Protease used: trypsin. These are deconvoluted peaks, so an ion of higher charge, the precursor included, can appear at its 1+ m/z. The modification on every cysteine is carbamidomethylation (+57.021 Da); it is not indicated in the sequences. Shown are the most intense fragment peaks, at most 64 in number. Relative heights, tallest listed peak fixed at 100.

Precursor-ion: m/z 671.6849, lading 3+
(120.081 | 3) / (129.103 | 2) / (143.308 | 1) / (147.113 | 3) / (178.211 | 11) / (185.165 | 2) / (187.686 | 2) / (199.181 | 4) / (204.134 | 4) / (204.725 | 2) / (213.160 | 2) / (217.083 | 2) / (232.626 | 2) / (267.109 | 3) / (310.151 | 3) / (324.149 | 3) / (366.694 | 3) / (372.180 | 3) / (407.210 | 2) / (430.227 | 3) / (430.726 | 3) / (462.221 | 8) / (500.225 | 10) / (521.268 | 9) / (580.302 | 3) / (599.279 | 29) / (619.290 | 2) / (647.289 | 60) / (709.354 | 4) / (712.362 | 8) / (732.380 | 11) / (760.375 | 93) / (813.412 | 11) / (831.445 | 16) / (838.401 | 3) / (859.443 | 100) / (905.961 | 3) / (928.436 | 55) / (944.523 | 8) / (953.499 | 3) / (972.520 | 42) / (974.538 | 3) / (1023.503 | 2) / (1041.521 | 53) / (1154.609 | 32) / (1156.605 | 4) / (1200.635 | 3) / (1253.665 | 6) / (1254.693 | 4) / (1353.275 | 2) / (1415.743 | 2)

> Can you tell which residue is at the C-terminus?
K (lysine).

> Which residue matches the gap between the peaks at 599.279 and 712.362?
Between the peaks lies a gap of 113.083, matching leucine or isoleucine (L/I), for which the residue mass is 113.084.

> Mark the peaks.
- 120.081: immonium F
- 129.103: y1-H2O+
- 147.113: y1+
- 185.165: int(LV-CO)
- 204.134: y2+
- 213.160: int(LV)
- 217.083: int(DT)
- 267.109: int(HE)
- 324.149: b5++
- 372.180: b6-NH3++
- 407.210: y7++
- 430.227: b7++
- 462.221: y4+
- 500.225: b4+
- 521.268: y9++
- 599.279: y5+
- 647.289: b5+
- 712.362: y6+
- 732.380: a6+
- 760.375: b6+
- 813.412: y7+
- 831.445: a7+
- 859.443: b7+
- 928.436: y8+
- 972.520: b8+
- 1023.503: y9-H2O+
- 1041.521: y9+
- 1154.609: y10+
- 1200.635: b10+
- 1253.665: y11+

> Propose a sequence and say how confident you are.
NRDNFLVLLDTLHEEGK, 99%